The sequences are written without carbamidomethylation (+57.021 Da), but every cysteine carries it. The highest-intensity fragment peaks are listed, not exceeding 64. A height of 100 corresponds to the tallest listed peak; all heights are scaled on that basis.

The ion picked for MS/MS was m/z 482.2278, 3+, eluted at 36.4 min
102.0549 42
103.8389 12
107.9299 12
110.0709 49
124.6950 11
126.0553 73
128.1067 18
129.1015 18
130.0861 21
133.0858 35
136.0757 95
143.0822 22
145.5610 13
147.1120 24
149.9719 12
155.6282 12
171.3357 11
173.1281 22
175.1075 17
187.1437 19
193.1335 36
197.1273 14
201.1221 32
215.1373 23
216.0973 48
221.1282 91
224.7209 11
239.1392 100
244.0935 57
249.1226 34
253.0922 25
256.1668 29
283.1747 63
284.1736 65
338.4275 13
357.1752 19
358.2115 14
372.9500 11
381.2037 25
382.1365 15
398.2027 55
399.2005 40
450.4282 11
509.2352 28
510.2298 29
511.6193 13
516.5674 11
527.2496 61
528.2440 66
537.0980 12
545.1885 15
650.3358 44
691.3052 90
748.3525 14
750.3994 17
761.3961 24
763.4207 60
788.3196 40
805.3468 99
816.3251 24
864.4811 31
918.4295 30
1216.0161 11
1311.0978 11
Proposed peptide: [Acetyl]-QLNEINYEDHK
How sure: 0.99
Other contenders: none in contention
Matched intensity: 51% | Cleavages seen: 8 of 10 | Protein's organism: Homo sapiens | Neutral mass: 1443.662 Da
Peaks accounted for:
102.0549 42 imm E
103.8389 12 ?
107.9299 12 ?
110.0709 49 imm H
124.6950 11 ?
126.0553 73 ?
128.1067 18 ?
129.1015 18 y_1-H2O
130.0861 21 y_1-NH3
133.0858 35 ?
136.0757 95 imm Y
143.0822 22 a_1
145.5610 13 ?
147.1120 24 y_1
149.9719 12 ?
155.6282 12 ?
171.3357 11 ?
173.1281 22 ?
175.1075 17 ?
187.1437 19 ?
193.1335 36 ?
197.1273 14 ?
201.1221 32 ?
215.1373 23 ?
216.0973 48 internal NE-CO
221.1282 91 ?
224.7209 11 ?
239.1392 100 ?
244.0935 57 internal NE
249.1226 34 ?
253.0922 25 internal DH
256.1668 29 a_2
283.1747 63 ?
284.1736 65 y_2
338.4275 13 ?
357.1752 19 internal LNE
358.2115 14 ?
372.9500 11 ?
381.2037 25 ?
382.1365 15 internal EDH
398.2027 55 b_3
399.2005 40 y_3
450.4282 11 ?
509.2352 28 b_4-H2O
510.2298 29 y_4-H2O
511.6193 13 ?
516.5674 11 ?
527.2496 61 b_4
528.2440 66 y_4
537.0980 12 ?
545.1885 15 ?
650.3358 44 ?
691.3052 90 y_5
748.3525 14 ?
750.3994 17 ?
761.3961 24 ?
763.4207 60 ?
788.3196 40 y_6-NH3
805.3468 99 y_6
816.3251 24 ?
864.4811 31 ?
918.4295 30 y_7
1216.0161 11 ?
1311.0978 11 ?

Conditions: Source species: Homo sapiens. Peptides were generated by digestion with trypsin. Ions fragmented via HCD.